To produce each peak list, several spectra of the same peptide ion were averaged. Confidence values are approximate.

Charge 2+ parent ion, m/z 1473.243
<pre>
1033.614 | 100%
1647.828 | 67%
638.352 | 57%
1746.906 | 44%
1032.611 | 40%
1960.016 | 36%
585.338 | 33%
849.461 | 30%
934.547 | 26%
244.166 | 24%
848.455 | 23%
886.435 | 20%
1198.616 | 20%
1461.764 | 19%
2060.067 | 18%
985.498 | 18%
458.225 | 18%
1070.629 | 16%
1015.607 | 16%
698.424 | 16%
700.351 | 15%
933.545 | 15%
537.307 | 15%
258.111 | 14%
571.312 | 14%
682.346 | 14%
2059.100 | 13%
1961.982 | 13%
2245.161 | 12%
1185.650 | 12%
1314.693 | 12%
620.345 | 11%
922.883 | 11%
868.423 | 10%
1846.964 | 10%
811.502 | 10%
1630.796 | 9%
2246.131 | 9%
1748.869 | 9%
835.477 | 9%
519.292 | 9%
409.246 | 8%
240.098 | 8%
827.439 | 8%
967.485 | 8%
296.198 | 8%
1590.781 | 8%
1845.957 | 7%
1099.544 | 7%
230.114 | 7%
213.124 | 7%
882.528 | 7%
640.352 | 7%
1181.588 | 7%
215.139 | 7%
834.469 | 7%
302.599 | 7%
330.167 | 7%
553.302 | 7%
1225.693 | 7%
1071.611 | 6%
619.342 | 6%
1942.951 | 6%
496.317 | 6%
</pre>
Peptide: SLEQIEWVN(+0.98)VVGEFEDSTALINNLPK (prob. 99%)
PTMs: deamidation on N9
Bond coverage: 19 of 25
Source protein: Transcriptional regulatory protein RcsB (rcsB, P0DMC7)
Species: Escherichia coli
Residues whose order the peaks leave open: S1-E3, S17-T18, N22-L24, P25-K26
Fragment assignments: 230.114 -> internal EQ-CO | 240.098 -> internal EQ-H2O | 244.166 -> y2 | 258.111 -> internal EQ | 330.167 -> b3 | 458.225 -> b4 | 553.302 -> b5-H2O | 571.312 -> b5 | 585.338 -> y5 | 682.346 -> b6-H2O | 698.424 -> y6 | 700.351 -> b6 | 811.502 -> y7 | 868.423 -> b7-H2O | 882.528 -> y8 | 886.435 -> b7 | 967.485 -> b8-H2O | 985.498 -> b8 | 1070.629 -> y10 | 1181.588 -> b10-H2O | 1185.650 -> y11 | 1314.693 -> y12 | 1461.764 -> y13 | 1590.781 -> y14 | 1630.796 -> y15-NH3 | 1647.828 -> y15 | 1746.906 -> y16 | 1845.957 -> y17 | 1846.964 -> y17 isotope | 1942.951 -> y18-H2O | 2060.067 -> y19 | 2246.131 -> y20

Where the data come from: organism=Escherichia coli. Ion dissociation was performed by HCD.